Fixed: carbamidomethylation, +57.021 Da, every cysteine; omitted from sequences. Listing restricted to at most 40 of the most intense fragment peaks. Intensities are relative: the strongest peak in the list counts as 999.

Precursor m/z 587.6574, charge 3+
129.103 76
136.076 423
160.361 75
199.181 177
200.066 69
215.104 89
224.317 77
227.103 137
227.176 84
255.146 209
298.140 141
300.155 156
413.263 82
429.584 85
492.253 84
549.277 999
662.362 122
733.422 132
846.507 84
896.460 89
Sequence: ADLLLLPEAYLGGYPR
Estimated confidence: 90%
Also possible: none found
Modified residues: none
Elemental formula: C83H129N19O23
Calculated monoisotopic mass: 1759.9509 Da
Intensity explained: 77%
Bond coverage: 5 of 15
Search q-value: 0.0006
Stretches of unproven order: A1-L3, L4-E8, A9-Y10, G13-R16
Ions assigned: 136.076 is Y immonium, 199.181 is internal LL-CO, 227.103 is internal PE, 227.176 is internal LL, 255.146 is y2-NH3, 298.140 is internal PEA, 300.155 is b3, 492.253 is y4, 549.277 is y5, 662.362 is y6, 896.460 is y8

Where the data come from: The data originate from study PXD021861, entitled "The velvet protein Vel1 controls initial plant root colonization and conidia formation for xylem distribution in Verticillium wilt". Source species: Verticillium dahliae JR2. Peptides were generated by digestion with trypsin. Spectra from Q Exactive HF. Multiply charged fragments may be listed at their singly charged m/z, since the data were charge-deconvoluted.